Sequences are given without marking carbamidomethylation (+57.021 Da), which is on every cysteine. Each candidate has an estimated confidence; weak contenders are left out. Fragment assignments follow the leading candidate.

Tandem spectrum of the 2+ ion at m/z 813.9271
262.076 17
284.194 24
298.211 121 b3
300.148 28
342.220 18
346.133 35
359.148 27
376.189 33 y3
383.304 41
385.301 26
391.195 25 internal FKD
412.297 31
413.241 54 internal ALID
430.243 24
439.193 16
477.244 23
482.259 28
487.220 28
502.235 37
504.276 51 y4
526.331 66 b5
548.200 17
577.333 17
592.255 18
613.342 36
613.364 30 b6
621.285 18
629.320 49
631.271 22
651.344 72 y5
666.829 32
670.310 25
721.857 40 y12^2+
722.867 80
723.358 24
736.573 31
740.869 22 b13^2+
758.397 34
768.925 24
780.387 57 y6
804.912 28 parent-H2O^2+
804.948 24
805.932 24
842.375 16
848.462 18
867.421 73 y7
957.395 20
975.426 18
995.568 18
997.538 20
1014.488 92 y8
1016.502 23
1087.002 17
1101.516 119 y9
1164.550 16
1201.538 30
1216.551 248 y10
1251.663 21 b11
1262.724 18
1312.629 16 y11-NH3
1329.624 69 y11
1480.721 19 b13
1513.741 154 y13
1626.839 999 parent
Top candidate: LALIDSFSEFKDNK
Certainty: 99%
Modified residues: none
Molecular formula: C74H115N17O24
Calculated mass: 1625.8301 Da
Precursor error: +5.9 ppm
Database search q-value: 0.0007
From protein: Transcription termination/antitermination protein NusA (nusA, A0A1M5G7I2)
Protein positions: 4-17
Species: Flavobacterium johnsoniae
Measured neutral mass: 1625.840 Da
Stretches of unproven order: D12-N13

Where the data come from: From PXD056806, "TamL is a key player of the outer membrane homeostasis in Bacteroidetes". Sampled organism(s): Flavobacterium johnsoniae. Protease used: trypsin. Source instrument: timsTOF Pro.